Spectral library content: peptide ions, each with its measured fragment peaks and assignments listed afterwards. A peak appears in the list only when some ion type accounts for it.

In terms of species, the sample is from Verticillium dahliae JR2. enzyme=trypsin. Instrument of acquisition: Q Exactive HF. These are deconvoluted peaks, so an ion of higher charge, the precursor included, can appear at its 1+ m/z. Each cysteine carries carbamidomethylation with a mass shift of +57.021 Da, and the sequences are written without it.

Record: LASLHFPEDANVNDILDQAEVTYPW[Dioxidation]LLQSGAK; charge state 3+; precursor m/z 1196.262
pico m/z 275.171, int. 3 y3; pico m/z 315.130, int. 5 int. DQA; pico m/z 316.130, int. 6 int. PW[Dioxidation];
pico m/z 329.145, int. 7 int. VND; pico m/z 343.161, int. 7 int. NDI; pico m/z 357.177, int. 5 int. LDQ;
pico m/z 362.203, int. 11 y4; pico m/z 428.213, int. 3 int. LDQA; pico m/z 429.213, int. 10 int. PW[Dioxidation]L;
pico m/z 443.188, int. 2 int. NVND; pico m/z 444.174, int. 4 int. DQAE; pico m/z 472.253, int. 2 y5-18;
pico m/z 473.235, int. 4 y5-17; pico m/z 490.262, int. 11 y5; pico m/z 494.310, int. 2 a5;
pico m/z 522.303, int. 5 b5; pico m/z 542.300, int. 4 int. PW[Dioxidation]LL; pico m/z 603.347, int. 10 y6;
pico m/z 626.274, int. 4 int. PEDANV; pico m/z 641.376, int. 4 a6; pico m/z 669.369, int. 23 b6;
pico m/z 716.432, int. 5 y7; pico m/z 895.461, int. 4 b8; pico m/z 917.473, int. 6 y8-17;
pico m/z 934.491, int. 4 y8; pico m/z 1010.496, int. 4 b9; pico m/z 1013.539, int. 2 y9-18;
pico m/z 1014.526, int. 3 y9-17; pico m/z 1031.550, int. 100 y9; pico m/z 1081.524, int. 10 b10;
pico m/z 1194.614, int. 25 y10; pico m/z 1294.640, int. 4 b12; pico m/z 1295.658, int. 73 y11;
pico m/z 1394.727, int. 27 y12; pico m/z 1408.688, int. 5 b13; pico m/z 1505.686, int. 7 b14-18;
pico m/z 1505.745, int. 2 y13-18; pico m/z 1523.712, int. 15 b14; pico m/z 1594.806, int. 12 y14;
pico m/z 1619.776, int. 3 b15-17; pico m/z 1636.795, int. 17 b15; pico m/z 1705.844, int. 3 y15-17;
pico m/z 1722.854, int. 3 y15; pico m/z 1749.888, int. 8 b16; pico m/z 1837.899, int. 6 y16;
pico m/z 1864.913, int. 6 b17; pico m/z 2045.982, int. 3 b19-18
Confidence in the match: 0.90